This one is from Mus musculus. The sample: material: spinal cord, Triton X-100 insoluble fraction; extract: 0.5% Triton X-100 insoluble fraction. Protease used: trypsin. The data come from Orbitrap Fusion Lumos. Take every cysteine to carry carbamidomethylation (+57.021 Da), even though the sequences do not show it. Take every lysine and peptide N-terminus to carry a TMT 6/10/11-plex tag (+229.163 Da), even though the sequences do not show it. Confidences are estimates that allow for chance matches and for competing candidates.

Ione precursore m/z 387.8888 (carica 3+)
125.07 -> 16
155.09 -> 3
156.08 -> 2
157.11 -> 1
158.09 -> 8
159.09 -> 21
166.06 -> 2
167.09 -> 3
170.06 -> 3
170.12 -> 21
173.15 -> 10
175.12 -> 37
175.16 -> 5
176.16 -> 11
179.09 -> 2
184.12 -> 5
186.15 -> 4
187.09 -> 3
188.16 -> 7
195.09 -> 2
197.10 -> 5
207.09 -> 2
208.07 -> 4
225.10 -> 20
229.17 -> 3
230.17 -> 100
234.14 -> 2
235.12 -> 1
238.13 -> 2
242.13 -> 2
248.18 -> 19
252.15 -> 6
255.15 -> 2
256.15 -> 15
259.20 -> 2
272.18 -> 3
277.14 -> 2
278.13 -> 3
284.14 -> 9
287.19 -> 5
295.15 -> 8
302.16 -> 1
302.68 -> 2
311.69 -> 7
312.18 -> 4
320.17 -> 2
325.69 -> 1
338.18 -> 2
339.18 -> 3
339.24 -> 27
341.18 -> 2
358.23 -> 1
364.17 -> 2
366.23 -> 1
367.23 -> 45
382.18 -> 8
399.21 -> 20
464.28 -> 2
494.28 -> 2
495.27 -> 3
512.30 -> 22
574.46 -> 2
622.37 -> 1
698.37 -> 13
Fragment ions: 175.12 = y1, 312.18 = y2, 399.21 = y3, 512.30 = y4, 698.37 = y5, 367.23 = b1, 184.12 = b1 2+, 464.28 = b2, 325.69 = b3 2+, 157.11 = y1-H2O, 158.09 = y1-NH3, 295.15 = y2-NH3, 382.18 = y3-NH3, 494.28 = y4-H2O, 495.27 = y4-NH3, 341.18 = y5-NH3 2+, 339.24 = a1, 622.37 = a3, 197.10 = internal SH-CO, 207.09 = internal SH-H2O, 225.10 = internal SH, 256.15 = internal PW-CO, 284.14 = internal PW, 320.17 = internal ISH-H2O, 338.18 = internal ISH, 159.09 = imm W, 230.17 = whole tag
Match: HPWISHR
Probability correct: 99%
Other possibilities: none
PTMs: only the fixed ones
Formula: C51[13C]4H81N16[15N]O11
Theoretical neutral mass: 1160.6406 Da
Precursor mass error: +3.4 ppm
Cleavages seen: 6 of 6
Organism: Mus musculus